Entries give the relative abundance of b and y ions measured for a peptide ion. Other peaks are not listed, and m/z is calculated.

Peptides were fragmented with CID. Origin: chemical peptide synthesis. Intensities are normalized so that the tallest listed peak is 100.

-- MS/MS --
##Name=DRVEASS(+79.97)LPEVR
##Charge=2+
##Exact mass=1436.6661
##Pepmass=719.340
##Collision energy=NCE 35
MZ	Relative intensity	label
272.1353	2	b2
274.1874	19	y2
371.2037	2	b3
500.2463	27	b4
571.2834	3	b5
613.3668	29	y5
632.2845	2	b11^2
658.3155	4	b6
661.8268	100	y11^2
780.3652	2	y6
867.3972	1	y7
938.3979	5	b8
1067.4769	6	y9
1164.4933	6	b10
1166.5453	2	y10
1263.5616	4	b11

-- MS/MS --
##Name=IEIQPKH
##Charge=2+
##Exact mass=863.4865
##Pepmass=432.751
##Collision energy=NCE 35
MZ	Relative intensity	label
156.0768	25	y1
243.1339	77	b2
284.1717	3	y2
311.6872	27	y5^2
355.2158	2	b6^2
356.2180	12	b3
376.2085	16	y6^2
381.2245	53	y3
484.2766	13	b4
509.2831	13	y4
581.3293	1	b5
622.3671	100	y5
709.4243	11	b6
751.4097	12	y6

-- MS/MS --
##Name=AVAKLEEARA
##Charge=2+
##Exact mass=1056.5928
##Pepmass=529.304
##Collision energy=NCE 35
MZ	Relative intensity	label
171.1128	2	b2
242.1499	3	b3
246.1561	5	y2
317.1932	18	y3
370.2449	6	b4
371.2107	2	b7^2
406.7292	3	b8^2
408.7323	18	y7^2
444.2509	40	y8^2
446.2358	10	y4
483.3289	14	b5
484.7798	49	b9^2
493.7851	100	y9^2
575.2784	22	y5
612.3715	5	b6
688.3624	33	y6
741.4141	10	b7
812.4512	4	b8
816.4574	6	y7
887.4945	8	y8

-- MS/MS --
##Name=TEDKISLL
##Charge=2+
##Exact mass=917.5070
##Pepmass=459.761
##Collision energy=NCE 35
MZ	Relative intensity	label
132.1019	3	y1
231.0975	36	b2
245.1860	7	y2
332.2180	3	y3
346.1245	5	b3
394.2134	9	b7^2
409.2369	2	y7^2
445.3021	6	y4
474.2195	3	b4
573.3970	5	y5
587.3035	7	b5
674.3356	10	b6
688.4240	100	y6
787.4196	41	b7
817.4666	4	y7

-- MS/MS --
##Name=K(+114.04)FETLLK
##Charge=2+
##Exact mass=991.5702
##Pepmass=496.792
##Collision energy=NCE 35
MZ	Relative intensity	label
147.1128	12	y1
260.1969	37	y2
373.2809	7	y3
375.7234	7	y6^2
390.2136	100	b2
423.7396	5	b6^2
474.3286	51	y4
519.2562	20	b3
603.3712	46	y5
620.3038	2	b4
733.3879	44	b5
750.4396	32	y6
846.4720	66	b6

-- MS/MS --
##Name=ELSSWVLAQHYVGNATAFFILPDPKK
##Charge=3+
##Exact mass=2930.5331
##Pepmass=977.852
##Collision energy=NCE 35
MZ	Relative intensity	label
372.2605	13	y3
487.2875	2	y4
552.8262	2	y9^2
576.2958	2	b10^2
584.3402	20	y5
588.3448	4	y10^2
603.2773	2	b5
638.8687	5	y11^2
674.3872	4	y12^2
697.4243	19	y6
702.3457	5	b6
707.3617	3	b12^2
731.4086	4	y13^2
735.8724	2	b13^2
759.9194	4	y14^2
792.8939	4	b14^2
809.4536	4	y15^2
810.5084	22	y7
815.4298	7	b7
828.4125	7	b15^2
878.9363	10	b16^2
886.4669	8	b8
890.9852	12	y16^2
914.4548	14	b17^2
957.5768	29	y8
959.5147	100	y17^2
1014.5255	9	b9
1023.5440	8	y18^2
1059.0625	29	y19^2
1061.5233	5	b19^2
1104.6451	23	y9
1115.6046	40	y20^2
1118.0653	5	b20^2
1151.5844	5	b10
1165.1388	34	y21^2
1174.6073	6	b21^2
1175.6823	16	y10
1223.1337	4	b22^2
1258.1785	6	y22^2
1276.7300	11	y11
1280.6472	6	b23^2
1301.6945	11	y23^2
1314.6477	4	b11
1329.1736	3	b24^2
1345.2104	11	y24^2
1347.7671	4	y12
1393.2211	2	b25^2
1413.7162	10	b12
1461.8101	2	y13
1470.7375	3	b13
1518.8315	6	y14
1584.7805	3	b14
1617.8999	2	y15
1655.8176	2	b15
1827.9025	1	b17

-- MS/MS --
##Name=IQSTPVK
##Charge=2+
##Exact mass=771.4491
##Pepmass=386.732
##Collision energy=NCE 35
MZ	Relative intensity	label
147.1128	2	y1
242.1499	33	b2
329.1819	2	b3
330.1898	6	y6^2
343.2340	4	y3
444.2816	3	y4
531.3137	100	y5
626.3508	1	b6
659.3723	16	y6

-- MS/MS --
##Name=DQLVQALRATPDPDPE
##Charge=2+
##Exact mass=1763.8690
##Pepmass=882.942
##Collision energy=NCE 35
MZ	Relative intensity	label
357.1768	3	b3
456.2453	3	b4
457.1929	13	y4
572.2198	1	y5
655.3409	2	b6
669.2726	88	y6
761.3990	1	y14^2
768.4250	6	b7
770.3203	14	y7
809.4152	4	b15^2
825.4283	2	y15^2
841.3574	7	y8
924.5261	10	b8
995.5632	15	b9
997.4585	12	y9
1096.6110	100	b10
1110.5426	3	y10
1181.5797	3	y11
1308.6907	12	b12
1309.6383	14	y12
1408.7067	1	y13
1520.7704	8	b14
1521.7908	8	y14

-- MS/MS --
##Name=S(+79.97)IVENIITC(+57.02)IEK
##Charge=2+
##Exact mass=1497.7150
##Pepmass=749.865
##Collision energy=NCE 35
MZ	Relative intensity	label
276.1554	8	y2
281.0897	5	b2
380.1581	21	b3
389.2395	11	y3
509.2007	8	b4
549.2701	45	y4
560.2894	3	y9^2
609.8235	29	y10^2
623.2437	5	b5
650.3178	98	y5
666.3656	3	y11^2
736.3277	32	b6
763.4019	100	y6
849.4117	9	b7
876.4859	29	y7
950.4594	3	b8
990.5289	51	y8
1110.4901	2	b9
1119.5714	56	y9
1218.6399	16	y10
1223.5741	4	b10
1352.6167	8	b11

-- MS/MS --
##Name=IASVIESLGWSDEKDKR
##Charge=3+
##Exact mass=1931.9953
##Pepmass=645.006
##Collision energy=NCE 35
MZ	Relative intensity	label
185.1284	1	b2
272.1605	3	b3
303.2139	6	y2
371.2289	2	b4
439.2223	1	y7^2
484.3130	2	b5
532.2620	3	y8^2
546.3358	2	y4
560.7727	6	y9^2
613.3555	2	b6
617.3148	8	y10^2
660.8307	7	y11^2
725.3521	20	y12^2
758.3881	1	b14^2
781.8941	44	y13^2
815.9016	2	b15^2
831.4283	13	y14^2
874.9443	100	y15^2
877.4374	3	y7
910.4629	18	y16^2